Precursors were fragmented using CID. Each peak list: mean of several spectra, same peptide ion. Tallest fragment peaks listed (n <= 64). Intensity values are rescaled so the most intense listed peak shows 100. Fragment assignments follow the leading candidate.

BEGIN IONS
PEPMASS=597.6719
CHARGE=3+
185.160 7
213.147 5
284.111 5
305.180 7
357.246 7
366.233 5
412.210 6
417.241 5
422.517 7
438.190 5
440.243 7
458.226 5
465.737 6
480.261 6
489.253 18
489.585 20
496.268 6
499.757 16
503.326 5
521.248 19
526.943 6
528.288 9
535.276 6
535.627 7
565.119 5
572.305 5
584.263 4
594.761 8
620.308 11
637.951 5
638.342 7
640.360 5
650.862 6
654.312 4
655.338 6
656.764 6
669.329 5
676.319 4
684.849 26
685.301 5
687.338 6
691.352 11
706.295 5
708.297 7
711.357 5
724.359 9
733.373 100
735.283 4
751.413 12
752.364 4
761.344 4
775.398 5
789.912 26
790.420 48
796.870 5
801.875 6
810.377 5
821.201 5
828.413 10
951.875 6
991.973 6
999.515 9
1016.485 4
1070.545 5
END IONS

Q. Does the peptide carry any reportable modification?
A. Yes (acetylation on K9).

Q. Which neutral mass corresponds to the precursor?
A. 1789.994 Da, the result of (m/z minus 1.00728) times 3.

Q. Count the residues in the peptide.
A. 17 residues.

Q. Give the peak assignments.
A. 185.160 -> a2, 305.180 -> y3, 489.253 -> y14³⁺, 489.585 -> y14³⁺+i, 499.757 -> y9²⁺, 521.248 -> y5, 526.943 -> y15³⁺, 535.276 -> y10²⁺, 620.308 -> y6, 638.342 -> PGELAK[Acetyl] internal, 684.849 -> y13²⁺, 691.352 -> y7, 724.359 -> y14-H2O²⁺, 733.373 -> y14²⁺, 789.912 -> y15²⁺, 790.420 -> y15²⁺+i, 828.413 -> y8

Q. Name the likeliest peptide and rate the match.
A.
1. LVLPGELAK[Acetyl]HAVSEGTK | 0.99